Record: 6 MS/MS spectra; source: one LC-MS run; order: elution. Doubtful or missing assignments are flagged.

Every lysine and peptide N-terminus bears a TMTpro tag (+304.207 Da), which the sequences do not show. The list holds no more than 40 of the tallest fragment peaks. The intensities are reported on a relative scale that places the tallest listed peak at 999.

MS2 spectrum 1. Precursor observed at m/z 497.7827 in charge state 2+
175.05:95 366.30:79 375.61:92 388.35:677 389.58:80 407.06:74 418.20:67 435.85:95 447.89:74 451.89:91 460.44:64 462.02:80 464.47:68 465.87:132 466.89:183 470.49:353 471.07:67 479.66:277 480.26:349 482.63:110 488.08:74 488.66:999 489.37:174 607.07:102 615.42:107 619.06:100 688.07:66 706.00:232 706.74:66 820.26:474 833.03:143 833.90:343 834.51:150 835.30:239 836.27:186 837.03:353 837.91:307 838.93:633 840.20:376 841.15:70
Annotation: none made
Call: unassigned
Precursor neutral mass: 993.551 Da

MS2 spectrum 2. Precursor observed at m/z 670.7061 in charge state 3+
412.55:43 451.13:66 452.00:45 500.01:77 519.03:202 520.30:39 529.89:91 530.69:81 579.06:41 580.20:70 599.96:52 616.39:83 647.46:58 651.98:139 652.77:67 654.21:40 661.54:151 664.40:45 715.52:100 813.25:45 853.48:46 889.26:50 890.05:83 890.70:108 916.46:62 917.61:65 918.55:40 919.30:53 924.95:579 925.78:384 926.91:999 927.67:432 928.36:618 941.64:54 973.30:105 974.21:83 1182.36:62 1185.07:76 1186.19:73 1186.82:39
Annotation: none made
Call: unidentified
Precursor neutral mass: 2009.096 Da

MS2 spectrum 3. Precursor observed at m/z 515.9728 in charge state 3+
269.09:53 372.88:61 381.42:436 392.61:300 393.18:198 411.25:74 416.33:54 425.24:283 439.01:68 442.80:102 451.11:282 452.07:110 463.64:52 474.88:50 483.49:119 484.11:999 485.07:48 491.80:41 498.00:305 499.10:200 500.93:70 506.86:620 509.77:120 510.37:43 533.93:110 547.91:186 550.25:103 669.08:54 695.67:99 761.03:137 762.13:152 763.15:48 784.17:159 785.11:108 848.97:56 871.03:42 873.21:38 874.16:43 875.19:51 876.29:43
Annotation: none made
Call: unknown
Precursor neutral mass: 1544.897 Da

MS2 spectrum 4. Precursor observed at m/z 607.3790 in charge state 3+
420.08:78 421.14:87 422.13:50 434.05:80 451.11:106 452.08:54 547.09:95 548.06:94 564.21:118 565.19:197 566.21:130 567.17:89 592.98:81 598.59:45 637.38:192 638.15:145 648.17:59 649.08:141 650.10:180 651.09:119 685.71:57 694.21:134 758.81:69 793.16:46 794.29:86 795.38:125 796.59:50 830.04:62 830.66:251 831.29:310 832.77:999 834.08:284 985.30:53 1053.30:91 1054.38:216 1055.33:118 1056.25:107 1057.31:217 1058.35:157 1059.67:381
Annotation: 434.05: b1 | 547.09: b2 | 564.21: y4^2+ or b4^2+ | 637.38: y5^2+ | 694.21: y3 or b3
Call: ELM(+15.99)KSKR
Estimated confidence: tentative, 55%
Next best: other (tentative, 45%)
Precursor neutral mass: 1819.115 Da

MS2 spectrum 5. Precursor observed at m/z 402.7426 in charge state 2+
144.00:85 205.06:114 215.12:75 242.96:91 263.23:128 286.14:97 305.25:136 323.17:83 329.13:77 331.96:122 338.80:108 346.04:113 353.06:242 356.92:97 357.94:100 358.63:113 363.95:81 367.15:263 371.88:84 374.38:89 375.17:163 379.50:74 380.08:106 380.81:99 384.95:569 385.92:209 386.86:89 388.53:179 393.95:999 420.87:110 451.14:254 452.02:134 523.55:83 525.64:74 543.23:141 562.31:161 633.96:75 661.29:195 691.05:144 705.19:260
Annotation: none made
Call: unidentified
Precursor neutral mass: 803.471 Da

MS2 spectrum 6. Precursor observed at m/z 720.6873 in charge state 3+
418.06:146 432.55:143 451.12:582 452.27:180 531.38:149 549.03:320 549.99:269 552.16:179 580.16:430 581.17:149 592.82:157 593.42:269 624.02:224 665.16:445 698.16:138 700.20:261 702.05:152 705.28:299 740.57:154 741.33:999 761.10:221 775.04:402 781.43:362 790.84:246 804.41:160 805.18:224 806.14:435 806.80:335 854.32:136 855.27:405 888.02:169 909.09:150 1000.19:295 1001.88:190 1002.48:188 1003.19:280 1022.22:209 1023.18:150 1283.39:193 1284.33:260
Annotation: 451.12: y1 | 452.27: y1 isotope | 549.03: b2 | 580.16: y2 | 581.17: y2 isotope | 700.20: y8^2+ or y3-17 | 761.10: b4 | 790.84: b10^2+ | 806.14: y10^2+ | 855.27: b11^2+
Call: EDPDSFWDFHEK
Estimated confidence: tentative, 50%
Next best: other (tentative, 50%)
Precursor neutral mass: 2159.040 Da

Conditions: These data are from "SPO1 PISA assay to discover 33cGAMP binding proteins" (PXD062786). Source species: Bacillus phage SPO1. Infected lysate plus ligand (200 µM) heated 48–58 °C; soluble fraction reduced, alkylated, precipitated, trypsin/LysC digested, TMTpro 16-plex labelled, pooled, high-pH fractionated (6); Orbitrap Eclipse with FAIMS, 180-min nanoLC, SPS-MS3 quantification. Experimental condition: material: phage-infected cell lysate; extract: soluble protein after heat treatment (PISA); multiplexed conditions: buffer control, 3′3′-cGAMP 200 µM, 3′3′-cGG 200 µM; heat gradient 48–58 °C. Enzymatic digestion was performed using trypsin. Peptides were fragmented with CID and the spectra were recorded on Orbitrap Eclipse. Expect fragment mass errors of up to 0.5 m/z.